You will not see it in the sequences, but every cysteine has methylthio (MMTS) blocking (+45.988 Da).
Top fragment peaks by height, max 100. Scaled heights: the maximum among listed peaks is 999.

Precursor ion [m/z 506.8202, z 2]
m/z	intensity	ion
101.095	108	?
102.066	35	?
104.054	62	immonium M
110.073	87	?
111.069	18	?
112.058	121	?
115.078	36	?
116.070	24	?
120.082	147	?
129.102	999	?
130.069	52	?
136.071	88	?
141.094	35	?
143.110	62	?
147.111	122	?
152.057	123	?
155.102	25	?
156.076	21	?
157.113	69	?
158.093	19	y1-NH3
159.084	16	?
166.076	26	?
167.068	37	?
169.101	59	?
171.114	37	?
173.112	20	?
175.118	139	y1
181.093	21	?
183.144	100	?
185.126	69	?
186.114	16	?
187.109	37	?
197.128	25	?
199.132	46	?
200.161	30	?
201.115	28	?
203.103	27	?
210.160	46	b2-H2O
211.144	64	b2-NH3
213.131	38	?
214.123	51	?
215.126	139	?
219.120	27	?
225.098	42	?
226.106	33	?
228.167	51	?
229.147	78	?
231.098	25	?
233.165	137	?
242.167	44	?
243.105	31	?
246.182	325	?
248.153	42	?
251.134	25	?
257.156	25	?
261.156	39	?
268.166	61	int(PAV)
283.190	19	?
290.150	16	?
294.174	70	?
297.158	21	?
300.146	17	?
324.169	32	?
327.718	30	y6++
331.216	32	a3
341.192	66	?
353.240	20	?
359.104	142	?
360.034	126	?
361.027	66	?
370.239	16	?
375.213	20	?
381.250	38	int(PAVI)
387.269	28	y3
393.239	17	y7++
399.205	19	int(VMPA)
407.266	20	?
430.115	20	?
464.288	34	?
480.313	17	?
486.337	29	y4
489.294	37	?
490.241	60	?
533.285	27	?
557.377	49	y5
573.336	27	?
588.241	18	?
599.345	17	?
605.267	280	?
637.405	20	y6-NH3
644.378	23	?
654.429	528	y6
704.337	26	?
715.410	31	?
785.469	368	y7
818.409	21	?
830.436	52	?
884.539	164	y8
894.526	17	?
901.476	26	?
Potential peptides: {"KVMPAVIVR": "almost certain"}
Modified residues: none | Intensity explained: 24% | Backbone bonds with an ion: 7 of 8

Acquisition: The sample was prepared from Solanum tuberosum. Conditions of this sample: material: tuber tissue. The digest was prepared with trypsin. The instrument was Q Exactive.